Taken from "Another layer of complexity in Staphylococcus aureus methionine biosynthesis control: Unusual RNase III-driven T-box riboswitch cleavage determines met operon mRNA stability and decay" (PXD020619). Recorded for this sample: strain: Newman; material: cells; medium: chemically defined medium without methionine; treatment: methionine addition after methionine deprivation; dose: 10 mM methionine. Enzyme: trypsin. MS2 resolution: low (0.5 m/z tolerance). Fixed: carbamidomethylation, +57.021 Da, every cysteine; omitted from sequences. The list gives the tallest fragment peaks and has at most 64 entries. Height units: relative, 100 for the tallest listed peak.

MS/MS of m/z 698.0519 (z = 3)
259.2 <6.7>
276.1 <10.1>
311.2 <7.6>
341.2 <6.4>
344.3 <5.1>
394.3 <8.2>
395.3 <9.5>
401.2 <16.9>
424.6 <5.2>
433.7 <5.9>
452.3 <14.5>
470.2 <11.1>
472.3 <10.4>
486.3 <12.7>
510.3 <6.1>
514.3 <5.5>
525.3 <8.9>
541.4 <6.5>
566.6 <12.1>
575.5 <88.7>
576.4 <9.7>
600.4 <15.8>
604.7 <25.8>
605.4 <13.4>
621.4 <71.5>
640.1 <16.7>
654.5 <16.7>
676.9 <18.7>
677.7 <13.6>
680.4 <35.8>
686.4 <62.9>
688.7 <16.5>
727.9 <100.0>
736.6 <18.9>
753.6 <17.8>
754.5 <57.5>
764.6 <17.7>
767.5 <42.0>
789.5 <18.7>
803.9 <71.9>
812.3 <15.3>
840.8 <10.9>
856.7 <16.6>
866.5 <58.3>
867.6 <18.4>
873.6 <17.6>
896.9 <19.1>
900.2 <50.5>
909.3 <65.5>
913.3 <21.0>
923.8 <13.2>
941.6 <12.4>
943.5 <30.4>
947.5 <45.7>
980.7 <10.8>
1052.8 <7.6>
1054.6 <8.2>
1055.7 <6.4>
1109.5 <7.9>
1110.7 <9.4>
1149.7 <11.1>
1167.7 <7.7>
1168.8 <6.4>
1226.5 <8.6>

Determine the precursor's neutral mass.
2091.134 Da, from (m/z − 1.00728) × 3.

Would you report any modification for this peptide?
Yes, this peptide has a heavy SILAC label on K19.

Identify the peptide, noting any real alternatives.
1. FQPVQVDEPSVVDTVAILK[+8.0142] (0.99)

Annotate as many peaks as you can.
b2-NH3 259.2, b2 276.1, y8++ 433.7, y4 452.3, b4 472.3, y11-H2O++ 566.6, y11++ 575.5, b5 600.4, y12++ 640.1, b12-H2O++ 654.5, y7 767.5, b16++ 856.7, y8 866.5, y8 isotope 867.6, y17++ 909.3, b17++ 913.3, b8 943.5, y10 1052.8, b10-H2O 1109.5, y11 1149.7, b11 1226.5

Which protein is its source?
ATP-dependent Clp protease ATP-binding subunit ClpC (clpC, Q99W78), residues 334 to 352.

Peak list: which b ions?
b2, b4, b5, b8, b11, b16 and b17.

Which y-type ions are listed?
y4, y7, y8, y10, y11, y12 and y17.

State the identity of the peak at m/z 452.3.
Ion: y4. m/z: 452.3. Corresponds to the last 4 residues (AILK), charge 1+.